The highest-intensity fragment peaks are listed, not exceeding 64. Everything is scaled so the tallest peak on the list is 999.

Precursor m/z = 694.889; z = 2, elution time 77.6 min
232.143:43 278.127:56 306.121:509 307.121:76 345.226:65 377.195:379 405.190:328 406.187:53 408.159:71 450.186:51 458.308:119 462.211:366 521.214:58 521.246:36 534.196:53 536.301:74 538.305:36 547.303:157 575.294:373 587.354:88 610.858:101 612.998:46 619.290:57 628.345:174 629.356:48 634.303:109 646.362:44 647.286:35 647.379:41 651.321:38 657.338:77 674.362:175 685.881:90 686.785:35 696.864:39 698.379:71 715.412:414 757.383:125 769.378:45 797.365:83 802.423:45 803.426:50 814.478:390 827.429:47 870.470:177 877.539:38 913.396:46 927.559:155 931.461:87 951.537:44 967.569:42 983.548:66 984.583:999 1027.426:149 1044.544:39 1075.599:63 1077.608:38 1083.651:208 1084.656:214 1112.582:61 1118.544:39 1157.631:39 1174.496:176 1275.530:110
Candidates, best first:
1. [-18.0106]-EGHVGLVQELLGR: 75%
Assigned peaks: y2 at 232.14; y3 at 345.23; y4 at 458.31; y5 at 587.35; y6 at 715.41; y7 at 814.48; y8 at 927.56; y9 at 984.58; y10 at 1083.65; y11 2+ at 610.86; b3 at 306.12; b4 at 405.19; b5 at 462.21; b6 at 575.29; b7 at 674.36; b8 at 802.42; b9 at 931.46; b10 at 1044.54; b11 at 1157.63; y6-NH3 at 698.38; y9-NH3 at 967.57; a3 at 278.13; a4 at 377.20; a6 at 547.30; parent-H2O 2+ at 685.88; y10 13C at 1084.66

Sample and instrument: The sample is from Homo sapiens. Experimental condition: material: cerebral cortex; clinical group: chronic traumatic encephalopathy; extract: sarkosyl-insoluble fraction. The proteins underwent trypsin digestion. Instrument: timsTOF Pro.